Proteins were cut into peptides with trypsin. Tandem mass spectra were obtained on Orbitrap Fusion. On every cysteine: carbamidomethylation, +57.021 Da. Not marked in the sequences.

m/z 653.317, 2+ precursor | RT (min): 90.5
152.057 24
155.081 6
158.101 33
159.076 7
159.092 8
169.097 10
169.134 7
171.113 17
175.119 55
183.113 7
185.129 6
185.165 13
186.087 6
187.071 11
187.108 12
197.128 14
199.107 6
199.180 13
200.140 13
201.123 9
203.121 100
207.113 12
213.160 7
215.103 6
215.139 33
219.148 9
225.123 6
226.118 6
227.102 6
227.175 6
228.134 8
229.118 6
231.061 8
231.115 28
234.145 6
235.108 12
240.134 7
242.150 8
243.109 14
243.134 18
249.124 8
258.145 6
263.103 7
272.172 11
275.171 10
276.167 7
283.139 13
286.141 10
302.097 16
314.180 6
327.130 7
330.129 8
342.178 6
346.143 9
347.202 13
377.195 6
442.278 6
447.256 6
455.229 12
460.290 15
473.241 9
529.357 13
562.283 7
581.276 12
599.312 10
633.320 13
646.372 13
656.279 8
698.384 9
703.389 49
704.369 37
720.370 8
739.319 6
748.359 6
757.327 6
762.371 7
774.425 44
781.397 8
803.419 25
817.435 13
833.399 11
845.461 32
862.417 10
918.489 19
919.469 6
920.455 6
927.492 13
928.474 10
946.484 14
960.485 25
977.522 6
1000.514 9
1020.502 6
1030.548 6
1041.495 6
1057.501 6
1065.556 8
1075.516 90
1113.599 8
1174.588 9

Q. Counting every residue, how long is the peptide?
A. 12 residues.

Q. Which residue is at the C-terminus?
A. R, that is, arginine.

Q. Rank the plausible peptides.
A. MVDDAAGWLATR (high, 99%)

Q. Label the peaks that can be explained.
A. imm W at 159.092; y1 at 175.119; a2 at 203.121; b2 at 231.115; y2 at 276.167; internal DDA at 302.097; internal VDD at 330.129; b3 at 346.143; y3 at 347.202; y4-H2O at 442.278; y4 at 460.290; y5 at 646.372; y6 at 703.389; y7 at 774.425; y8 at 845.461; y9 at 960.485; y10-H2O at 1057.501; y10 at 1075.516; y11 at 1174.588
Looks chimeric with: HNGEAFTPANIGQQLAMR/3 at m/z 652.33, with y3 at 377.195; b6 at 656.279; b7 at 757.327; y7 at 803.419; y9 at 1030.548